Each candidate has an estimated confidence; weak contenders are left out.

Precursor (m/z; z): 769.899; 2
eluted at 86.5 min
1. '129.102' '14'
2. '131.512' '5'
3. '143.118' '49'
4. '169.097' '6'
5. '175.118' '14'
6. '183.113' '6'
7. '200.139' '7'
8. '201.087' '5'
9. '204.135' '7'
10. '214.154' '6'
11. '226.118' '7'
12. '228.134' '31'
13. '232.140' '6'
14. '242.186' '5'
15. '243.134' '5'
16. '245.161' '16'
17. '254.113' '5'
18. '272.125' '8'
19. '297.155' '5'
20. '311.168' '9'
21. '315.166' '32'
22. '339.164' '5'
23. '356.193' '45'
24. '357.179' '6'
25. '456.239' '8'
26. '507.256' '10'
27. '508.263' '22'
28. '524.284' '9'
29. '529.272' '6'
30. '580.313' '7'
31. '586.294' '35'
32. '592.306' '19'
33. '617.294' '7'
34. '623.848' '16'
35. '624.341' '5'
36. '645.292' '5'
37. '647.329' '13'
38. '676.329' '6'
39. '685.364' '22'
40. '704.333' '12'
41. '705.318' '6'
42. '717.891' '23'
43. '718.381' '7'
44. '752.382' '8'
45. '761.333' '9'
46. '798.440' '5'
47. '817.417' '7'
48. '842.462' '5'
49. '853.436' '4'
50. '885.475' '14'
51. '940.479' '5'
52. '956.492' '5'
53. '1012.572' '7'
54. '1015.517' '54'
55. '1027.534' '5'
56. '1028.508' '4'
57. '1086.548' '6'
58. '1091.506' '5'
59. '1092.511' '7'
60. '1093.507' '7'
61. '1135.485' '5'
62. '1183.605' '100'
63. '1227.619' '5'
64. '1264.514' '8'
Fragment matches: y1 +R (175.118), y6 (617.294), y7 +S (704.333), y8 +L (817.417), y10 +PT (1015.517), y10++ (508.263), y11 +A (1086.548), y12 +P (1183.605), y12++ (592.306), b2 +(+57.02)-LG (228.134), b3 +Q (356.193), b5 +PA (524.284), y13-H2O++ (647.329), y14-NH3++ (676.329), b3-NH3 (339.164), b5-NH3 (507.256), a1 (143.118), a2 (200.139), PA internal (169.097), EA internal (201.087), QP internal (226.118), QPA internal (297.155), LSGG internal (315.166)
ID: (+57.02)-LGQPAPTLSGGEAQR [more likely than not, 65%]
Observed mass: 1537.783 Da

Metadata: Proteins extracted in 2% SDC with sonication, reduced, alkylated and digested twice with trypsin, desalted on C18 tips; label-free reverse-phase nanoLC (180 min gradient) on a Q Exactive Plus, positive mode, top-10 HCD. Sample conditions: organism: Synechococcus; treatment: cyanophage infection. The protease used was trypsin. MS2 fragmentation method: HCD.